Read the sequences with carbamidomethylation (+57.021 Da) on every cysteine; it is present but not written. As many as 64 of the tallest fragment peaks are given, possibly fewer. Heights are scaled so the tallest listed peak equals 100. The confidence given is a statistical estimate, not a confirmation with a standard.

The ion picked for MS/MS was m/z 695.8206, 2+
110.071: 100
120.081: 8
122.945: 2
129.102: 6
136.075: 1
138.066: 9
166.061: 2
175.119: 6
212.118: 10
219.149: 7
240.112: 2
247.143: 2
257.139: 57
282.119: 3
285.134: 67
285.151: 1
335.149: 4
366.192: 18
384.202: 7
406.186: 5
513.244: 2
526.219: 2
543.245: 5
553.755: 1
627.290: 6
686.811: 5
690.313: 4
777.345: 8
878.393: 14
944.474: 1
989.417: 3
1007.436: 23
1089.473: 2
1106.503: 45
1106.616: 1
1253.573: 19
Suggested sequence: HFVETSFHACR - 99%
Monoisotopic mass: 1389.6248 Da
Matched intensity: 92%
Observed mass: 1389.627 Da
Ion assignments: 175.119 y1, 335.149 y2, 406.186 y3, 543.245 y4, 690.313 y5, 777.345 y6, 878.393 y7, 1007.436 y8, 1106.503 y9, 553.755 y9^2+, 1253.573 y10, 627.290 y10^2+, 285.134 b2, 384.202 b3, 513.244 b4, 526.219 y4-17, 989.417 y8-18, 1089.473 y9-17, 366.192 b3-18, 257.139 a2, 686.811 precursor-18^2+, 219.149 internal FV-28, 247.143 internal FV, 110.071 Imm-H, 120.081 Imm-F

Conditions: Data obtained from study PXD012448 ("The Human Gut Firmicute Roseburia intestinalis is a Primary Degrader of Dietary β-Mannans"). Sample: Roseburia intestinalis L1-82. Sample conditions: strain: L1-82; genome: PRJNA30005; medium: YCFA with 0.5% glucose; time: mid-exponential phase. The proteins were cleaved with trypsin. Recorded with HCD fragmentation (instrument: Q Exactive).